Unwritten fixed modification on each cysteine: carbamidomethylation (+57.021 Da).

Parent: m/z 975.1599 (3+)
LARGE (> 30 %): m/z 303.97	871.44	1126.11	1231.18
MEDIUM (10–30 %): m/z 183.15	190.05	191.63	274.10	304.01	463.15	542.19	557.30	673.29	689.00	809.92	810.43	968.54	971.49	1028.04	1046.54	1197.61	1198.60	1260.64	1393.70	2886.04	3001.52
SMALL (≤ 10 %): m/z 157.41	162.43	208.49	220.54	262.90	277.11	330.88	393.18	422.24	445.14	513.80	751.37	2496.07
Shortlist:
1. [+42.0106]-M[+15.9949]EGSPIPVLTVPTAPYEDQRPAGGGGLR 90%
Elemental formula: C127H203N35O42S
Precursor mass error: +1.1 ppm
Bond coverage: 7 of 27
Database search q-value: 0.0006
From protein: PGM5 protein (PGM5, A6QNJ7)
Position in protein: 1-28
Species: Bos taurus
Observed mass: 2922.458 Da
Order not fixed by the main ion series: E2-S4, P5-I6, P7-V8, T10-V11, P12-D18, Q19-R28
Annotation: 190.05 (b1), 274.10 (int EGS), 445.14 (b4-H2O), 463.15 (b4), 542.19 (b5-H2O), 673.29 (b6), 871.44 (y17++), 968.54 (y10), 971.49 (y19++), 1028.04 (y20++), 1126.11 (y22++), 1231.18 (y24++)

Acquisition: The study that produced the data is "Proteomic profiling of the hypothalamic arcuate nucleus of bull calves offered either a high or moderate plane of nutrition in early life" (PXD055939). This one is from Bos taurus. Recorded for this sample: material: hypothalamic arcuate nucleus. enzyme=trypsin. Fragmentation was carried out by HCD, with Q Exactive HF as the instrument.